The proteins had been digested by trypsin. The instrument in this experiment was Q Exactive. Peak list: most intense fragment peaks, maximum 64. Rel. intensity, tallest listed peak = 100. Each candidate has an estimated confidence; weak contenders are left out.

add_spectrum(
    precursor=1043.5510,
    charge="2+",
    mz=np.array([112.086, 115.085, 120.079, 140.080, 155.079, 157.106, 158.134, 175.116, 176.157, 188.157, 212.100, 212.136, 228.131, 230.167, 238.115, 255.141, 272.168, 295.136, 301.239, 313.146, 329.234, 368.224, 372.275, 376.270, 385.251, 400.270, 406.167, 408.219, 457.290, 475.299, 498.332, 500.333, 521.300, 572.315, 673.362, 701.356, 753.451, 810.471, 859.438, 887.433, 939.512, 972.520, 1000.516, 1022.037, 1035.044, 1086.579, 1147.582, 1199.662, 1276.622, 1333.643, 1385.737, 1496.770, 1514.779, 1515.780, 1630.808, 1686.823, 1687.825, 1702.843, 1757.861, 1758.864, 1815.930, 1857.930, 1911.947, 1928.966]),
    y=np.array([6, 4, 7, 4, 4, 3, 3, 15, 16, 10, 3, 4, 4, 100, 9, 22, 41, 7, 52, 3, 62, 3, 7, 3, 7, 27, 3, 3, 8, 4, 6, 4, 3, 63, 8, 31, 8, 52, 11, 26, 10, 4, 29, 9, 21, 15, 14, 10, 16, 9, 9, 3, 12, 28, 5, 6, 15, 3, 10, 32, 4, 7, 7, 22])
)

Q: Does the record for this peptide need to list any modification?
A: Yes, it is modified: a TMT 6/10/11-plex tag on the N-terminus.

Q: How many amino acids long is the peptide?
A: It contains 17 residues.

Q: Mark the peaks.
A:
175.116  y1
272.168  y2
385.251  y3
498.332  y4
753.451  y7
810.471  y8
939.512  y9
1086.579  y10
1199.662  y11
1385.737  y12
1514.779  y13
1686.823  y15
1757.861  y16
329.234  b1
400.270  b2
457.290  b3
572.315  b4
701.356  b5
887.433  b6
1000.516  b7
1147.582  b8
1276.622  b9
1333.643  b10
157.106  y1-H2O
255.141  y2-NH3
368.224  y3-NH3
1496.770  y13-H2O
301.239  a1
372.275  a2
673.362  a5
859.438  a6
972.520  a7
155.079  int(GP)
212.100  int(GPG)
313.146  int(GPGT)
112.086  imm(R-NH3)
120.079  imm(F)
230.167  tag ion

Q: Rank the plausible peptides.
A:
#1 [TMT6plex]-VAGDEWLFEGPGTLIPR, 90%

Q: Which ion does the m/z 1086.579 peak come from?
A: The identity of the m/z 1086.579 peak is y10: the last 10 residues (FEGPGTLIPR), charge 1+.

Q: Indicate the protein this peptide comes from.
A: Major vault protein (NEMVEDRAFT_v1g190506, A7SJL4), residues 142 to 158.